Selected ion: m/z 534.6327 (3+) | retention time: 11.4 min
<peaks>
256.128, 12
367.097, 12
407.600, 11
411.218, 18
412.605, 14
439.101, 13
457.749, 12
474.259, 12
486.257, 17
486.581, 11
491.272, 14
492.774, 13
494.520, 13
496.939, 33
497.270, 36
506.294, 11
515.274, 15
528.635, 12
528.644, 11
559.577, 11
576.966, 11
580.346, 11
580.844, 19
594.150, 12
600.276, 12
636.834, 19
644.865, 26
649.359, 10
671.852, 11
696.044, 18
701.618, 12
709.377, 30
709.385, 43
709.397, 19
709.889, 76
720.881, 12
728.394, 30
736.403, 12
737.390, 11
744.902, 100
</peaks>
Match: IAEEVKRSAAASLEK
Estimated confidence: probable, 90%
Chemical formula: C68H120N20O24 | Precursor error: -1.3 ppm | Intensity explained: 40% | Bonds covered: 6 of 14 | Protein: Titin (Ttn, A2ASS6) | Protein positions: 34793-34807 | Organism: Mus musculus | Precursor neutral mass: 1600.876 Da
Fragment annotation:
internal EEVK 486.257
b9++ 492.774
y14+++ 496.939
y14+++ isotope 497.270
parent-H2O+++ 528.635
y11++ 580.346
y12++ 644.865
y13++ 709.385
b14++ 728.394
y14++ 744.902

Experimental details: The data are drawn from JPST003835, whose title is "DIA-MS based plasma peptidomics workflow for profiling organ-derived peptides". Species: Mus musculus. Was there a digestion step? No, the peptides were measured without protease treatment. These spectra were measured on timsTOF HT.